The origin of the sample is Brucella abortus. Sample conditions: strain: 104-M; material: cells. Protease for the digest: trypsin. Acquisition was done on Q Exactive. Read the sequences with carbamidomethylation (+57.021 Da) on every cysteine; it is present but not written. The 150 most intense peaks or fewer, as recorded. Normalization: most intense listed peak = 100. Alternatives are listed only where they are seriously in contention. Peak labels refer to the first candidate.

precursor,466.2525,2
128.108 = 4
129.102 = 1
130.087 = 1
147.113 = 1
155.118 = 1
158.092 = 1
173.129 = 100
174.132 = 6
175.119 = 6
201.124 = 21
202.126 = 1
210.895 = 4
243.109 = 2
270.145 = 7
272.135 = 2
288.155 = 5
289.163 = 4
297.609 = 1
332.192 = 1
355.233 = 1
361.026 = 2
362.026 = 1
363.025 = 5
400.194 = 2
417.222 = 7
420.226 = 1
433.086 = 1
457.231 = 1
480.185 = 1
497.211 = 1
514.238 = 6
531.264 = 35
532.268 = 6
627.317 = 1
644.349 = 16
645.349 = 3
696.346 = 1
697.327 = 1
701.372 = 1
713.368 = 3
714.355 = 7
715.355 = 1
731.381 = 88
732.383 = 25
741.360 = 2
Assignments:
y1: 175.119
y2: 289.163
y3: 417.222
y4: 531.264
y5: 644.349
y6: 731.381
b2: 201.124
b3: 288.155
y1-NH3: 158.092
y2-NH3: 272.135
y3-NH3: 400.194
y4-NH3: 514.238
y5-NH3: 627.317
y6-H2O: 713.368
y6-NH3: 714.355
b3-H2O: 270.145
a2: 173.129
internal-NQ: 243.109
a2 isotope: 174.132
b2 isotope: 202.126
y4 isotope: 532.268
y5 isotope: 645.349
y6-NH3 isotope: 715.355
y6 isotope: 732.383
Likeliest peptide: SLSLNQNR
Est. probability: 0.99
Molecular formula: C37H66N14O14
Precursor error: +2.3 ppm
Share of listed intensity explained: 92%
Backbone bonds with an ion: 6 of 7
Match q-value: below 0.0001
From protein: RNA polymerase sigma factor RpoD (rpoD, Q57C32)
Position in protein: 317-324
Taxon: Brucella abortus
Order not shown by the fragments: S1-L2